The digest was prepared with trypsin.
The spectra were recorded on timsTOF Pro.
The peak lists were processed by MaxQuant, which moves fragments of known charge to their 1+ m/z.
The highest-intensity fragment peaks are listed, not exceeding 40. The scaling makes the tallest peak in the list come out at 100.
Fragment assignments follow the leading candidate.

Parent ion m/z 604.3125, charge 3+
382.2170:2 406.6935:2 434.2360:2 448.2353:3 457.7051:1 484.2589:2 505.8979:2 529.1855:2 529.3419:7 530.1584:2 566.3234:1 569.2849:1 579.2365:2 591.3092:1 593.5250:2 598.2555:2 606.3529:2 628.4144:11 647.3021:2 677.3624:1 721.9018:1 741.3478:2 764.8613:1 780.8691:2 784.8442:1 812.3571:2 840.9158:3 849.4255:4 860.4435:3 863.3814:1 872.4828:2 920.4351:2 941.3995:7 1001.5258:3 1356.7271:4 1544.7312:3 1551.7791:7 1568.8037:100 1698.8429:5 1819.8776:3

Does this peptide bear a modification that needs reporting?
Negative.

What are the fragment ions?
529.3419 [y4], 628.4144 [y5 +V], 872.4828 [y7 +DE], 1001.5258 [y8 +E], 1356.7271 [y11 +RAQ], 1568.8037 [y13 +PD], 849.4255 [y14^2 +E], 1551.7791 [y13-NH3], 840.9158 [y14-NH3^2]

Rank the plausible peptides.
IEPDRAQEDEVLQLR
Posterior probability: 99%

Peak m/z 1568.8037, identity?
Assignment for m/z 1568.8037: y13, i.e. the last 13 residues (PDRAQEDEVLQLR), charge 1+.